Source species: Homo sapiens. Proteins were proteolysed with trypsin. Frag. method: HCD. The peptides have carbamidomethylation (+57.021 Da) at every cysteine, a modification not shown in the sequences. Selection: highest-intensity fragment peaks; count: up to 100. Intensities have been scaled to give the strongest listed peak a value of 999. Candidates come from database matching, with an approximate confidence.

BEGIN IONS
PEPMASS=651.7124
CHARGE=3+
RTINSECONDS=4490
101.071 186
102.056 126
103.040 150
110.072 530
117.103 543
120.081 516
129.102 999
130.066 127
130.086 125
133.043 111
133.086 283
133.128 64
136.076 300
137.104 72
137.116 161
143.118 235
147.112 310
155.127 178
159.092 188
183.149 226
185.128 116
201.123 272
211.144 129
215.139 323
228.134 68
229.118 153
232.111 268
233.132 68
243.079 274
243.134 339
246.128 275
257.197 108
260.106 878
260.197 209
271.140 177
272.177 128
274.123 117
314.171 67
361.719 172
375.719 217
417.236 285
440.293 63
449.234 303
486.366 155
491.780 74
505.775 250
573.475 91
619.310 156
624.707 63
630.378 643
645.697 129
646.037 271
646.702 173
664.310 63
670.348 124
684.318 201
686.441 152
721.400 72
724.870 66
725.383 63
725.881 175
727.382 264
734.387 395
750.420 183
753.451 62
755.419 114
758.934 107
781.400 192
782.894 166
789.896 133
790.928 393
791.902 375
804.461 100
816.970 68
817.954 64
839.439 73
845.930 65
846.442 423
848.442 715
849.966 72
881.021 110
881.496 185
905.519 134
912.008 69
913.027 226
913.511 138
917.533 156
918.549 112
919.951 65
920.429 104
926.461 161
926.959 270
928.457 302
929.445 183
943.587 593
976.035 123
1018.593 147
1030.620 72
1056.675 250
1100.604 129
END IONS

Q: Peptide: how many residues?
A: Residue count: 18.

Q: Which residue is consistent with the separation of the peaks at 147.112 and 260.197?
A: The distance between the peaks is 113.085, which fits the residue mass of leucine or isoleucine (L/I), 113.084.

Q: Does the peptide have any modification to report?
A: Yes, modified as follows: oxidation on M8.

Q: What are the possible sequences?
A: KKDGALHM(ox)IGSLAEILLK, probability 0.99

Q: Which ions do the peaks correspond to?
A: 129.102 b2++, 630.378 precursor-CH4SO+++, 943.587 y9+, 110.072 immonium H, 734.387 b14++, 790.928 b15++, 147.112 y1+, 449.234 b8++, 646.037 precursor-NH3+++, 505.775 b9++, 1056.675 y10+, 913.027 y17++, 375.719 b7++, 260.197 y2+, 750.420 b7+, 725.881 b14-NH3++, 486.366 y4+, 686.441 y6+, 645.697 precursor-H2O+++, 102.056 immonium E, 130.086 y1-NH3+, 881.021 y17-CH4SO++, 257.197 b2+, 314.171 int. LAE, 725.383 b14-H2O++